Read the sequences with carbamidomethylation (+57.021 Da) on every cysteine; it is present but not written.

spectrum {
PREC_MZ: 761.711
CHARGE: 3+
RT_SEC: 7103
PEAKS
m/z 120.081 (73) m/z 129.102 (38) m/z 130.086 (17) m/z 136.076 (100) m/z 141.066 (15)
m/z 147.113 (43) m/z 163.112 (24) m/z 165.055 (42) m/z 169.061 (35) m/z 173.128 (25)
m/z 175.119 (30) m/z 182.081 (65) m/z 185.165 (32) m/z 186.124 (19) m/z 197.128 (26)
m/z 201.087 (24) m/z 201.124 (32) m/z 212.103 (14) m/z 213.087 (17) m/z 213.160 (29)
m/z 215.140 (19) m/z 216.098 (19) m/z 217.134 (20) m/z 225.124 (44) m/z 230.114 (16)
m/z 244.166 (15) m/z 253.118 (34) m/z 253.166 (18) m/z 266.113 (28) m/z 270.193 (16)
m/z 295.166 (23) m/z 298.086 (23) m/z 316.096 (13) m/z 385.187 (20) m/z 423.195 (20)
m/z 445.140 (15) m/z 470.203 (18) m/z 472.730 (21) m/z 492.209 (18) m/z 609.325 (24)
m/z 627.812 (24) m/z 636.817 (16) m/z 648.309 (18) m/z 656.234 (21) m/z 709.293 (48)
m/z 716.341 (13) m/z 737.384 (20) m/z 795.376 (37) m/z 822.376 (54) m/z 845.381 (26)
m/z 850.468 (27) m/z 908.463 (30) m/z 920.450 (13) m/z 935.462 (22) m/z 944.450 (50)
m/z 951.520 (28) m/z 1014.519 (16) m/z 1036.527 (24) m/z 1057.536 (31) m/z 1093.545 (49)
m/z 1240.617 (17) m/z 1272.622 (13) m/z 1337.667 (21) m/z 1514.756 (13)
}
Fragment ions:
y1	182.081
y2	295.166
b2	270.193
b6	716.341
b7	845.381
b7²⁺	423.195
b8	944.450
b8²⁺	472.730
b9	1057.536
b11	1272.622
b11²⁺	636.817
b13	1514.756
b2-NH3	253.166
b3-H2O²⁺	175.119
b11-H2O²⁺	627.812
Y immonium	136.076
Ranking:
* LRPSM[Oxidation]DEVLNTLESTQASLY (confidence 90%)
Theoretical neutral mass: 2282.1100 Da
Intensity explained: 27%
Backbone bonds with an ion: 9 of 19
Measured neutral mass: 2282.111 Da

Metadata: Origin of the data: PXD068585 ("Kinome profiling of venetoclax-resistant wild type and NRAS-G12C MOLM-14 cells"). Sample origin: Homo sapiens. Experimental condition: strain: MOLM-14; material: cells; genotype: NRAS G12C; extract: multiplexed kinase inhibitor bead enrichment. The protein sample was treated with trypsin for digestion. Mass spectrometer: Q Exactive HF. Fragmentation method: HCD.